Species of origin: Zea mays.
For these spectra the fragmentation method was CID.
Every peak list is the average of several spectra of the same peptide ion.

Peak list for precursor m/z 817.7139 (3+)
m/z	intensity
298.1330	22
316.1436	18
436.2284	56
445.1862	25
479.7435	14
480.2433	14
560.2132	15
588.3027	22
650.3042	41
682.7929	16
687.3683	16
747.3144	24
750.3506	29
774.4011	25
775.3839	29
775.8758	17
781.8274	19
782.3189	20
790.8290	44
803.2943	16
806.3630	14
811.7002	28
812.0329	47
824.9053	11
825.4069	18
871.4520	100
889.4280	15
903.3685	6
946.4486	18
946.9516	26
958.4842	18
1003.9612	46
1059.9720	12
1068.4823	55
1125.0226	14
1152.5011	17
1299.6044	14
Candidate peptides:
1) DSLEDNEVHIPDESPSVNLDAR [0.99]
Mods: none | Molecular formula: C101H159N29O42 | Calculated monoisotopic mass: 2450.1197 Da | Matched intensity: 93% | Residues whose order the peaks leave open: D1-S2, V8-I10, P11-D12, N18-R22
Peak assignments: b3-H2O 298.1330, b3 316.1436, y8++ 436.2284, b4 445.1862, y9++ 479.7435, y9++ iso1 480.2433, b5 560.2132, y5 588.3027, y12++ 650.3042, b12++ 682.7929, y6 687.3683, b13++ 747.3144, y20+++ 750.3506, y7 774.4011, b14-H2O++ 781.8274, b14-NH3++ 782.3189, b14++ 790.8290, b7 803.2943, p-H2O+++ 811.7002, p-NH3+++ 812.0329, y15++ 824.9053, y15++ iso1 825.4069, y8 871.4520, y16++ 889.4280, y17++ 946.4486, y17++ iso1 946.9516, y9 958.4842, y18++ 1003.9612, y19-NH3++ 1059.9720, y19++ 1068.4823, y20++ 1125.0226, b10 1152.5011, y12 1299.6044